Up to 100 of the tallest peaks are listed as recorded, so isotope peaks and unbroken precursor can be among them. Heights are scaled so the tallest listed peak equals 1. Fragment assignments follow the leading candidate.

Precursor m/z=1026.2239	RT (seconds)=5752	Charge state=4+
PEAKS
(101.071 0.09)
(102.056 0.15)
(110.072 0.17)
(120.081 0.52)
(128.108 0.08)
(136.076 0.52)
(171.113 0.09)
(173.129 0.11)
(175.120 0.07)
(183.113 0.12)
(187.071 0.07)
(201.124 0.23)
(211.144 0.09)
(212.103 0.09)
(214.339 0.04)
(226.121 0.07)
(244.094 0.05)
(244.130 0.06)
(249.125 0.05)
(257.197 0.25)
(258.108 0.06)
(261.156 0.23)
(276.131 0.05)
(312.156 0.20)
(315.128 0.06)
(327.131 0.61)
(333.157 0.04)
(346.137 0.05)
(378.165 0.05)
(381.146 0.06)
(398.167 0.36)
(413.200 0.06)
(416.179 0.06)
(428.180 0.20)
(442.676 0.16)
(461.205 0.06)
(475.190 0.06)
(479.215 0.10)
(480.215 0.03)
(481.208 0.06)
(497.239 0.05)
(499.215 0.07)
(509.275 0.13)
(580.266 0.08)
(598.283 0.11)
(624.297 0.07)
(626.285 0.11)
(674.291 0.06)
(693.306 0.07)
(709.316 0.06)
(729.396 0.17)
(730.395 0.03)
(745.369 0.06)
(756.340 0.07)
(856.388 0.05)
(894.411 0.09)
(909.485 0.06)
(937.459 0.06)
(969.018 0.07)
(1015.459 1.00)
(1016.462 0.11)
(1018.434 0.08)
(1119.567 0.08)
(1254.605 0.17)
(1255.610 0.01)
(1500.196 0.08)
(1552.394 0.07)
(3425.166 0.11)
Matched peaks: 261.156 [y2 +NK] | 509.275 [y4 +TF] | 624.297 [y5 +D] | 1015.459 [y8 +PYM] | 626.285 [y10 2+ +HV] | 894.411 [y14 2+] | 201.124 [b2 +VT] | 693.306 [b6] | 856.388 [b7 +Y] | 244.130 [y2-NH3] | 183.113 [b2-H2O] | 312.156 [b3-H2O] | 173.129 [a2] | 171.113 [internal-AV] | 187.071 [internal-DA] | 212.103 [internal-PN] | 249.125 [internal-FT] | 258.108 [internal-EQ] | 315.128 [internal-GEQ] | 327.131 [internal-PND] | 333.157 [internal-FAN] | 378.165 [internal-TEF] | 398.167 [internal-PNDA] | 416.179 [internal-TGEQ] | 428.180 [internal-TPND] | 479.215 [internal-TEFT] | 497.239 [internal-PNDAV] | 101.071 [immonium Q] | 102.056 [immonium E] | 110.072 [immonium H] | 120.081 [immonium F] | 136.076 [immonium Y] | 480.215 [internal-TEFT 13C] | 1016.462 [y8 13C]
Proposed sequence: VTEFTDYVTPNDAVETGEQFANFFQHVPYMDTFNK
ID confidence: probable
Other candidates: none in contention
Mods: none
Elemental formula: C187H261N43O60S
Bonds covered: 9 of 34
Protein: Lipoprotein (HMPREF9195_02372, A0AA87NN64)
Residues: 60-94
Observed mass: 4100.866 Da
Stretches of unproven order: V1-T2, E3-D6, V8-A21, N22-Q25, H26-V27, P28-M30, T32-F33, N34-K35

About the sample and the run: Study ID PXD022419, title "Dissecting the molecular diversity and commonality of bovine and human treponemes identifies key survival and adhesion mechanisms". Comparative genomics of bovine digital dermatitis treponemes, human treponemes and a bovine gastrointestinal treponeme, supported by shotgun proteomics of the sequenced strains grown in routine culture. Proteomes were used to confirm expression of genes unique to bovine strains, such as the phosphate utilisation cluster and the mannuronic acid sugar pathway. Conditions of this sample: organism: Treponema sp. T19; material: cell pellet. Protein digestion was performed with trypsin. What were the spectra measured on? Q Exactive.